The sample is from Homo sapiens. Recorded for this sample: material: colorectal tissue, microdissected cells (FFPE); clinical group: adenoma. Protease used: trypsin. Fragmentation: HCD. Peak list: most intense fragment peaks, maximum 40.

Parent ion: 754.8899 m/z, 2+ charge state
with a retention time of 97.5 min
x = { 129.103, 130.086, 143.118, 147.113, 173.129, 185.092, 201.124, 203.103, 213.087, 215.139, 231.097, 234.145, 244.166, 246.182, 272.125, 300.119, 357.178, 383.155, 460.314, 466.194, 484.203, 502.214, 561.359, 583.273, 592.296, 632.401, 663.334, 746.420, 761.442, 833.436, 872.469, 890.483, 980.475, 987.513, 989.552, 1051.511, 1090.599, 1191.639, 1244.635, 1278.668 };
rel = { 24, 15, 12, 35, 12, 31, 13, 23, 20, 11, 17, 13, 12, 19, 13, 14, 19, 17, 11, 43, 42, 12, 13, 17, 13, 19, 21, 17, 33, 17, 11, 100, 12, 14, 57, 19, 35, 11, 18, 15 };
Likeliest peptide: ETSTTVEEATTIVK (firm)
Modifications: none
Calculated monoisotopic mass: 1507.7617 Da
Share of listed intensity explained: 60%
Bonds covered: 11 of 13
Species: Homo sapiens
Measured neutral mass: 1507.765 Da
Order not shown by the fragments: E1-T2, T11-I12
Peak annotations:
y(1) 147.113
y(2) 246.182
y(4) 460.314
y(5) 561.359
y(6) 632.401
y(7) 761.442
y(8) 890.483
y(9) 989.552
y(10) 1090.599
y(11) 1191.639
y(12) 1278.668
b(2) 231.097
y(1)-H2O 129.103
y(1)-NH3 130.086
y(8)-H2O 872.469
b(2)-H2O 213.087
b(3)-H2O 300.119
b(5)-H2O 502.214
a(2) 203.103
int. TV-CO 173.129
int. TV 201.124
int. TI 215.139